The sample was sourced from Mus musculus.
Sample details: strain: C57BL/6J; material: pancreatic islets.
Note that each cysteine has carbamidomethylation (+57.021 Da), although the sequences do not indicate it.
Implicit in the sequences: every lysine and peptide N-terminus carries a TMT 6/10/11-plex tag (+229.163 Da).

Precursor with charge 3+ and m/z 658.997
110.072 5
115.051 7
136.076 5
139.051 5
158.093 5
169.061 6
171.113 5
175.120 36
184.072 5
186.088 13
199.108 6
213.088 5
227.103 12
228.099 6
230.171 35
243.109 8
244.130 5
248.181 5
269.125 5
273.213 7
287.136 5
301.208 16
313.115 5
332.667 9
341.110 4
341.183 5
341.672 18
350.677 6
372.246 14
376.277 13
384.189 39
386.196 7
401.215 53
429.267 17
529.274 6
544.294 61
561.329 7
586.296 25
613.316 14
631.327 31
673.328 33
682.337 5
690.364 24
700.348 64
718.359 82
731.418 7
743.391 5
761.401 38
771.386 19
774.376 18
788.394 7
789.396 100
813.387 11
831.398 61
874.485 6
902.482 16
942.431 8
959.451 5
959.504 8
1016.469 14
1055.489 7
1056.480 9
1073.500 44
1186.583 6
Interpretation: AAGN[Deamidated]SSALGGQGTSGQPQ[Deamidated]R 99%
Modifications: deamidation on N4 and deamidation on Q18; Formula: C76[13C]4H132N25[15N]O32; Matched intensity: 87%; Bonds covered: 17 of 18; Protein's organism: Mus musculus; Precursor neutral mass: 1973.969 Da; Order not shown by the fragments: P17-Q18
Explained peaks:
115.051 → internal GG
158.093 → y1-17
171.113 → internal LG
175.120 → y1
186.088 → internal GQ
199.108 → internal PQ[Deamidated]-28
227.103 → internal PQ[Deamidated]
230.171 → cleaved tag
243.109 → internal GGQ
273.213 → a1
287.136 → y2-17
301.208 → b1
372.246 → b2
384.189 → y3-17
401.215 → y3
429.267 → b3
529.274 → y4
544.294 → b4
586.296 → y5
613.316 → b5-18
631.327 → b5
673.328 → y6
690.364 → a6
700.348 → b6-18
718.359 → b6
761.401 → a7
771.386 → b7-18
774.376 → y7
789.396 → b7
813.387 → y8-18
831.398 → y8
874.485 → a8
902.482 → b8
942.431 → y9-17
959.451 → y9
959.504 → b9
1016.469 → y10
1055.489 → y11-18
1056.480 → y11-17
1073.500 → y11
1186.583 → y12